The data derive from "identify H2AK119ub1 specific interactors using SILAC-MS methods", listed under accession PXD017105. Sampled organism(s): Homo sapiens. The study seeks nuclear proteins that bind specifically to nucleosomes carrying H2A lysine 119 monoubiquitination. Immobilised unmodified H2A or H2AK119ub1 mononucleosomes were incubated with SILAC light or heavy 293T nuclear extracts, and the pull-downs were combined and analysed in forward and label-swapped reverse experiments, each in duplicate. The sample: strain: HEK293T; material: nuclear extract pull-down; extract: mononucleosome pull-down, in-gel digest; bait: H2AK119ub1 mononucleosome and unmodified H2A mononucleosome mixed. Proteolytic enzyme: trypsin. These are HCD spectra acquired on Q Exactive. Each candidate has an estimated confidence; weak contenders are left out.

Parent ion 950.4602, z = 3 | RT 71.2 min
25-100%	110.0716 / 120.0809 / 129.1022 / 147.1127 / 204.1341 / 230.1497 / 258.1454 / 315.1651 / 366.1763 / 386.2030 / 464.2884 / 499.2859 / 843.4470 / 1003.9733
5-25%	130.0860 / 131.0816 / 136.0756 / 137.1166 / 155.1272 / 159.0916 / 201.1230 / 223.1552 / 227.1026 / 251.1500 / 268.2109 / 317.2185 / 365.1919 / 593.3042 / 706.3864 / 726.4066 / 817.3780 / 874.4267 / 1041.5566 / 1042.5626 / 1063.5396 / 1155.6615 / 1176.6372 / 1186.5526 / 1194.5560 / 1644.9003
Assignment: VEHINLHPELDGQEYVVEFDFLGK plus a sodium ion in place of a proton (+21.982 Da), site not determined
Reliability: low, 40%
Other possibilities: something unlisted [low, 60%]
Observed mass: 2848.359 Da
Explained peaks: y1 = 147.1127 | y2 = 204.1341 | y3 = 317.2185 | y4 = 464.2884 | y17 2+ = 1003.9733 | y22 3+ = 874.4267 | b3 = 366.1763 | b5 = 593.3042 | b6 = 706.3864 | b7 = 843.4470 | b14 2+ = 817.3780 | y1-H2O = 129.1022 | y1-NH3 = 130.0860 | a2 = 201.1230 | internal HI-CO = 223.1552 | internal PE = 227.1026 | internal HI = 251.1500 | internal HIN = 365.1919 | H immonium = 110.0716 | F immonium = 120.0809 | Y immonium = 136.0756